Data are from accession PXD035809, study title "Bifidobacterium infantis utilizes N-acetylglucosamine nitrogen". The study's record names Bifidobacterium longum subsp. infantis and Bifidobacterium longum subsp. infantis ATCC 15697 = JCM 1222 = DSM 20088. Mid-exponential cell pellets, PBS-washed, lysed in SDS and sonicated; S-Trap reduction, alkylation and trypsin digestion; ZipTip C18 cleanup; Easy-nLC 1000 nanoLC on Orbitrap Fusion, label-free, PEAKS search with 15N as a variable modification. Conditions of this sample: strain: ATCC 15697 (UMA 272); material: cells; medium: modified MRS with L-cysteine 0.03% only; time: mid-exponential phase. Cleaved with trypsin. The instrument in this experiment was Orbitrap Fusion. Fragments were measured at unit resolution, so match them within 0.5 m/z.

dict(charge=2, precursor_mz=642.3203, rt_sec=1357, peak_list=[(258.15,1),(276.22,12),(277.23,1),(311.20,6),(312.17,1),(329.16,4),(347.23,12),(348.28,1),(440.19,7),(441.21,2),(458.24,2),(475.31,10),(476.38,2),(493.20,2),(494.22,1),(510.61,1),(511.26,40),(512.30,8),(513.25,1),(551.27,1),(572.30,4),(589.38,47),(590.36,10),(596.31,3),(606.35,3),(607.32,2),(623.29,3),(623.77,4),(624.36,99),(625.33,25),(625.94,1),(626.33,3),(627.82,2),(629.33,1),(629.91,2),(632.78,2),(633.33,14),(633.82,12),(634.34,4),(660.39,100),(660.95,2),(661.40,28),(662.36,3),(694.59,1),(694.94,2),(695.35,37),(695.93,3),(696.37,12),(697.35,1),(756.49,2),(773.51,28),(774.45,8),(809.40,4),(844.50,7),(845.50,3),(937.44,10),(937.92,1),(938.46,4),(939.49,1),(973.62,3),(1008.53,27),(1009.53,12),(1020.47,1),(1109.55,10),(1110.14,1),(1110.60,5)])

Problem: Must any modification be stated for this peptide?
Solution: Yes, the peptide is modified: cyclisation to pyroglutamate on the N-terminus.

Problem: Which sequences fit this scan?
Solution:
* [-17.0265]-QAQEAIANQATR	99%

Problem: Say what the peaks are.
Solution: y2 at 276.22, y3 at 347.23, y4 at 475.31, y5 at 589.38, y6 at 660.39, y7 at 773.51, y8 at 844.50, y9 at 973.62, b3 at 311.20, b4 at 440.19, b5 at 511.26, b6 at 624.36, b7 at 695.35, b8 at 809.40, b9 at 937.44, b10 at 1008.53, b11 at 1109.55, y3-H2O at 329.16, y5-NH3 at 572.30, b6-H2O at 606.35, a6 at 596.31, prec-H2O++ at 633.33, b4 isotope at 441.21, y4 isotope at 476.38, b5 isotope at 512.30, y5 isotope at 590.36, b6 isotope at 625.33, y7 isotope at 774.45, y8 isotope at 845.50, b10 isotope at 1009.53

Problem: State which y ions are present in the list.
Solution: y2, y3, y4, y5, y6, y7, y8 and y9.

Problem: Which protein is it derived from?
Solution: Small ribosomal subunit protein uS2 (rpsB, B7GQR8, Bifidobacterium longum), residues 75 to 86.